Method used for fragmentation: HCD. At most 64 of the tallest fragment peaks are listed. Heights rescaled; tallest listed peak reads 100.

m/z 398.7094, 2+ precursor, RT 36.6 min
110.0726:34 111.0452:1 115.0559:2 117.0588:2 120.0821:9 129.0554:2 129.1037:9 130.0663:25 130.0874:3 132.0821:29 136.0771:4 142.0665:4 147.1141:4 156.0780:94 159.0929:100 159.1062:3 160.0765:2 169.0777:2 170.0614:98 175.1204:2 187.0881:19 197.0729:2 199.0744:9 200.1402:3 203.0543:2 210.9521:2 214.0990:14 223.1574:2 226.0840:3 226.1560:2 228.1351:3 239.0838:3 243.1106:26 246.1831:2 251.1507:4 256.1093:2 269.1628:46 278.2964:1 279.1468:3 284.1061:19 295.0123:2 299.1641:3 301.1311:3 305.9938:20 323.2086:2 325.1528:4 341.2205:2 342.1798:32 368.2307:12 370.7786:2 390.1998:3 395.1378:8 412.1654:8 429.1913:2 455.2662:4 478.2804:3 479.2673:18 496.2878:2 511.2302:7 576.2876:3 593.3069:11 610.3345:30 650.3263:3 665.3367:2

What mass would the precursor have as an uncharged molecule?
Computed: 795.404 Da. Method: (m/z − 1.00728) × 2.

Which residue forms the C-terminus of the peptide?
It is histidine (H).

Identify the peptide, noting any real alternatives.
{"WNQVLH": "secure, 99%"}

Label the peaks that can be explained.
ion	m/z
Imm-W	159.0929
y1	156.0780
y2	269.1628
Imm-H	110.0726
internal-NQV	342.1798
y5	610.3345
internal-NQ	243.1106
b2-NH3	284.1061
y4-NH3	479.2673
y3	368.2307
y5-NH3	593.3069
b3-NH3	412.1654
b4-NH3	511.2302
internal-NQVL	455.2662
y2-H2O	251.1507
internal-QV	228.1351
b2	301.1311
prec-NH3++	390.1998
y4-H2O	478.2804
internal-QV-CO	200.1402
y4	496.2878
internal-QVL	341.2205
b3	429.1913

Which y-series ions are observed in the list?
y1, y2, y3, y4 and y5.